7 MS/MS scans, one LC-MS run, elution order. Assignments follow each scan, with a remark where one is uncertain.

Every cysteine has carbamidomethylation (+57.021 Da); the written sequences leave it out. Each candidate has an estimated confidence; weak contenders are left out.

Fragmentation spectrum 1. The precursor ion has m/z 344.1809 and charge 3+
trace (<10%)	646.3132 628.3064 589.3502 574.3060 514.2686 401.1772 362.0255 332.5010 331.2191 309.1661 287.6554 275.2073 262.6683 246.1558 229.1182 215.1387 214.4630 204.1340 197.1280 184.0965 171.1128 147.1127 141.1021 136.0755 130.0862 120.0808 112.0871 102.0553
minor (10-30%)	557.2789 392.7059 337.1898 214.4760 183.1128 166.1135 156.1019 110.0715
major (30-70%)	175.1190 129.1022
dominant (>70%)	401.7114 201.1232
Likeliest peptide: DIEVNERR
How sure: highly likely
Theoretical neutral mass: 1029.5203 Da
Precursor error: +0.5 ppm
Peak assignments: y1 at 175.1190; y2 at 331.2191; y2 2+ at 166.1135; y4 at 574.3060; y4 2+ at 287.6554; y5 2+ at 337.1898; y6 2+ at 401.7114; b2 at 229.1182; y4-NH3 at 557.2789; y6-H2O 2+ at 392.7059; a2 at 201.1232; imm(E) at 102.0553; imm(R-NH3) at 112.0871

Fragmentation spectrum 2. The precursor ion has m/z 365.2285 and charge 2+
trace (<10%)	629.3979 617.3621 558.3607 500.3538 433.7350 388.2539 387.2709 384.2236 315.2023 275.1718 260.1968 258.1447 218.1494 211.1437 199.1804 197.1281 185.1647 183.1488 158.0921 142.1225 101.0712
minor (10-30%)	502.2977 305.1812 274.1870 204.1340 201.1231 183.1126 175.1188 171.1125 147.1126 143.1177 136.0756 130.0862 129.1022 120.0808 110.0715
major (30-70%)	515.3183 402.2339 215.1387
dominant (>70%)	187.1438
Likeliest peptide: unassigned

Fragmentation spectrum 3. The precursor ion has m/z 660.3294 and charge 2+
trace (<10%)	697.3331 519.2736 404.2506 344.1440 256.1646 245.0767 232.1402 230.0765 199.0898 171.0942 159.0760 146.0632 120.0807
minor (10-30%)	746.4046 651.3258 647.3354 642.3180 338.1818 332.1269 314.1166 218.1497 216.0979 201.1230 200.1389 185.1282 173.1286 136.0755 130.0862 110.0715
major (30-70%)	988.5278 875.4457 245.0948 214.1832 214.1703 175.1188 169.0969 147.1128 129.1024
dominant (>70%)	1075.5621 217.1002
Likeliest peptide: no confident match

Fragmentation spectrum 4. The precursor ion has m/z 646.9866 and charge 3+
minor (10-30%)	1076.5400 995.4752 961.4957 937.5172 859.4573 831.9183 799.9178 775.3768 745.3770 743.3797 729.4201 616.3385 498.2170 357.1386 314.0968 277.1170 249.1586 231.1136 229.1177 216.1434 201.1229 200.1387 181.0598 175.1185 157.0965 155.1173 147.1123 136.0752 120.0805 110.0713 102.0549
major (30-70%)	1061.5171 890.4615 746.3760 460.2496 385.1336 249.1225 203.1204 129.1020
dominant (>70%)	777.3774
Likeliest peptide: EFLAQEHM[+15.9949]HALGVPTSR
How sure: highly likely
Theoretical neutral mass: 1937.9418 Da
Precursor error: -2.0 ppm
Peak assignments: y1 at 175.1185; y4 at 460.2496; y6 at 616.3385; y7 at 729.4201; y9 at 937.5172; y14 2+ at 775.3768; y15 2+ at 831.9183; b2 at 277.1170; y14-CH4SO 2+ at 743.3797; y15-CH4SO 2+ at 799.9178; a1 at 102.0549; a2 at 249.1225; imm(H) at 110.0713; imm(F) at 120.0805

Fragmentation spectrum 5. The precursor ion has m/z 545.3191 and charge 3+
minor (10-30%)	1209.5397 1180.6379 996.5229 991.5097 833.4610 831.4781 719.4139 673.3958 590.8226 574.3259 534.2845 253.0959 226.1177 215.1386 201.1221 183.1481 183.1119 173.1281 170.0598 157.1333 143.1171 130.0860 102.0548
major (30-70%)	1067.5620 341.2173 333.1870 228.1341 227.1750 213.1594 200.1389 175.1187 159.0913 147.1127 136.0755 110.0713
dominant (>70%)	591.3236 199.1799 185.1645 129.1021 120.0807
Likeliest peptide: LLNLIAYNKPTAFR
How sure: almost certain
Theoretical neutral mass: 1632.9352 Da
Precursor error: +0.2 ppm
Peak assignments: y1 at 175.1187; y5 at 591.3236; y6 at 719.4139; y7 at 833.4610; y8 at 996.5229; y9 at 1067.5620; y9 2+ at 534.2845; y10 at 1180.6379; y10 2+ at 590.8226; b2 at 227.1750; b3 at 341.2173; a2 at 199.1799; internal LN-CO at 200.1389; internal LN at 228.1341; imm(F) at 120.0807; imm(Y) at 136.0755

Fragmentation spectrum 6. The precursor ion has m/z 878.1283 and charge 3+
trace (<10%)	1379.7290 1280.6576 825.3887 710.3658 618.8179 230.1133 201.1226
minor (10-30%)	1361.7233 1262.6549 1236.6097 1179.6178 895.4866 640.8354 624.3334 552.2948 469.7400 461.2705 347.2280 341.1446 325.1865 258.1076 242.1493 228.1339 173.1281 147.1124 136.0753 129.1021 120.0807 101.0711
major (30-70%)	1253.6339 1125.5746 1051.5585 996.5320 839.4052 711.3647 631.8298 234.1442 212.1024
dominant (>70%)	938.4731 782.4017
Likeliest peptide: no reliable match

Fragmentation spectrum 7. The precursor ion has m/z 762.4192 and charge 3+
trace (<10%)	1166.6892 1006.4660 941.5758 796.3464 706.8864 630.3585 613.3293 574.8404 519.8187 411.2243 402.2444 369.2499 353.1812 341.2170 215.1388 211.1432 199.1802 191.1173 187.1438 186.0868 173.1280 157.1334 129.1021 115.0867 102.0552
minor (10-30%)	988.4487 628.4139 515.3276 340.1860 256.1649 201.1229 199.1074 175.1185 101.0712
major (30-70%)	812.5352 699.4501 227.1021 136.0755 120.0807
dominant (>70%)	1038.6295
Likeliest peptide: unknown

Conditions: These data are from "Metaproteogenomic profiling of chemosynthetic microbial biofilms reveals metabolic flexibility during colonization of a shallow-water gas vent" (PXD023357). Metaproteogenomic study of filamentous chemosynthetic microbial biofilms at a shallow-water CO2/H2S gas vent, comparing a young biofilm (grown 4 days on glass slides) with an established filament community on rocks. One sample of each stage was analysed by label-free metaproteomics, with metagenomes used for protein identification. Sample details: organism: microbial mat metagenome (Epsilon- and Gammaproteobacteria); material: filamentous microbial biofilm; setting: shallow-water marine gas vent, about 3 m depth; extract: total protein, Laemmli buffer and urea, in-gel trypsin digest; method: label-free nanoLC-MS/MS, C18, Q Exactive HF, data-dependent acquisition. Proteins were cut into peptides with trypsin.